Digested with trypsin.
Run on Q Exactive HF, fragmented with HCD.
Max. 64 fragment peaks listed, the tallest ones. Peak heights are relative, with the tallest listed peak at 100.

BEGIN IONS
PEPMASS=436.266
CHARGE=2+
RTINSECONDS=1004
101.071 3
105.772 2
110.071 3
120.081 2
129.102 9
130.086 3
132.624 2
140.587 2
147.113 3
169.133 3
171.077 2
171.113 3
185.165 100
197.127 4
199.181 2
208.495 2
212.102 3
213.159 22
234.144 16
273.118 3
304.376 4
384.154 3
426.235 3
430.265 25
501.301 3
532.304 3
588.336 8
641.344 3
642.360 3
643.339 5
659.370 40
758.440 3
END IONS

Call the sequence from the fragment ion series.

From precursor m/z 436.266 and charge 2+, the neutral mass comes to 870.517 Da.

Reading the y ions from the C-terminus, with water plus a proton (19.018) as the start:
y1 147.113: +128.095 = K
y2 234.144: +87.031 = S
y4 430.265: +196.121 = maybe P + V; order not shown
y5 501.301: +71.036 = A
y6 588.336: +87.035 = S
y7 659.370: +71.034 = A
y8 758.440: +99.070 = V
The gap from the last y ion to the whole peptide (MH+) is 113.08, which corresponds to L/I

Partial sequence: LVASA[196.121]SK. L = Leu or Ile.

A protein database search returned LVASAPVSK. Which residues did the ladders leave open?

The gap of 196.121 is PV, calculated 196.121.
Peptide mass: 870.517 Da (calculated).

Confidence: 0.99
Peak labels:
129.102 y(1)-H2O
130.086 y(1)-NH3
147.113 y(1)
169.133 PV-CO internal
171.113 VA internal
185.165 a(2)
197.127 PV internal
213.159 b(2)
234.144 y(2)
430.265 y(4)
501.301 y(5)
588.336 y(6)
659.370 y(7)
758.440 y(8)